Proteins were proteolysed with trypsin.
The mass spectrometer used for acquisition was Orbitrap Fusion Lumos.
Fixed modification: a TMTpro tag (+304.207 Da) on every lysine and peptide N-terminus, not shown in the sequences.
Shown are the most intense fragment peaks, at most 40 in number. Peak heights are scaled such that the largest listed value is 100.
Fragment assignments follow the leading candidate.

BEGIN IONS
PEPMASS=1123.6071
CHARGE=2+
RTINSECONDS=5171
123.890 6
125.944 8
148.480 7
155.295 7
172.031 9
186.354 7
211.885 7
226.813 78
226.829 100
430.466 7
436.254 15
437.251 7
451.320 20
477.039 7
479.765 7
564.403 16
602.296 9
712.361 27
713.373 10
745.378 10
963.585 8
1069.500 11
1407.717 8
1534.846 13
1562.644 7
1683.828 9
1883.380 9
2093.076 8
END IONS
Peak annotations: 436.254 -> b1, 451.320 -> y1, 564.403 -> y2, 712.361 -> b3, 963.585 -> y6, 1069.500 -> b6, 1534.846 -> y11
Putative IDs:
1. MFEPMELTNDAVIK (prob. 0.90)
Molecular formula: C88[13C]14H166N18[15N]4O29S2; Precursor error: +0.6 ppm; Matched intensity: 25%; Bonds covered: 6 of 13; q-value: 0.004; Order not shown by the fragments: F2-E3, P4-E6, L7-T8, N9-V12